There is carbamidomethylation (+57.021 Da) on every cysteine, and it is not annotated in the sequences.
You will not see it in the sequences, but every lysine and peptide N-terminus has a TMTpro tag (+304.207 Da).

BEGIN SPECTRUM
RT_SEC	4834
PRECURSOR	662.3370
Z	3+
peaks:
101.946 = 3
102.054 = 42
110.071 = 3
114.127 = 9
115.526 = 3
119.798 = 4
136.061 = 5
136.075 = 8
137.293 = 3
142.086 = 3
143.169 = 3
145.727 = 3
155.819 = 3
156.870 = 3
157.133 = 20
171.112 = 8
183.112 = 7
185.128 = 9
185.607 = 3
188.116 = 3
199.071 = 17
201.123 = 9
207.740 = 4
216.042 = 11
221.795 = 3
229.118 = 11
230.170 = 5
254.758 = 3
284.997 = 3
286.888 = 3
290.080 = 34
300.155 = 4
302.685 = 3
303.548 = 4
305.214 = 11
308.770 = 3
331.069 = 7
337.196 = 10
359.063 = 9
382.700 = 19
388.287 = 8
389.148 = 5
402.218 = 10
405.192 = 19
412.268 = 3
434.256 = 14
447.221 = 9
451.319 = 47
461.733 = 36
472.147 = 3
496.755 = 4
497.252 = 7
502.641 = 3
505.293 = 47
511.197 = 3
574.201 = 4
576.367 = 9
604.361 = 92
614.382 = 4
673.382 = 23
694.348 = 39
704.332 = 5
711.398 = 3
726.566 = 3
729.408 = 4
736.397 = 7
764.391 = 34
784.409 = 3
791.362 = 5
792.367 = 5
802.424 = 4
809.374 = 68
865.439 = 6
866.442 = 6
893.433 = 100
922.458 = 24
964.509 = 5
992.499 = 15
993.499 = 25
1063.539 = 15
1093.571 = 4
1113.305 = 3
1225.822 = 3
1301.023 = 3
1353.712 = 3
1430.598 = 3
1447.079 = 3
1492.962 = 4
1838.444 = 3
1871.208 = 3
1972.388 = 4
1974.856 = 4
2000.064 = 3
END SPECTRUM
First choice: EAVCEVALDY(+79.97)K [secure, 99%]
Modified residues: phosphorylation on Y10 | Molecular formula: C72[13C]14H140N15[15N]4O29PS | Bonds covered: 10 of 10 | Protein match: Spectrin beta chain, non-erythrocytic 1 (SPTBN1, Q01082) | Observed mass: 1983.989 Da | Stretches of unproven order: none
Peaks accounted for:
451.32: y1
694.35: y2
809.37: y3
405.19: y3++
922.46: y4
461.73: y4++
993.50: y5
497.25: y5++
434.26: b1
505.29: b2
604.36: b3
764.39: b4
893.43: b5
992.50: b6
1063.54: b7
791.36: y3-H2O
576.37: a3
736.40: a4
865.44: a5
964.51: a6
157.13: int. AL-CO
171.11: int. AV
185.13: int. AL
201.12: int. EV-CO
229.12: int. EV
290.08: int. CE
300.16: int. EVA
331.07: int. DY(+79.97)-CO
359.06: int. DY(+79.97)
389.15: int. VCE
472.15: int. LDY(+79.97)
102.05: imm. E
136.08: imm. Y
216.04: imm. Y(ph)
305.21: tag ion
866.44: a5 isotope

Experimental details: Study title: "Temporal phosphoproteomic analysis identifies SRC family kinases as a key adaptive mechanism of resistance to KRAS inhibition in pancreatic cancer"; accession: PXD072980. The analysed material came from Homo sapiens. Recorded for this sample: strain: SU.86.86; material: pancreatic cancer cells. Protein cleavage by trypsin. Instrument = Orbitrap Exploris 480; fragmentation = HCD.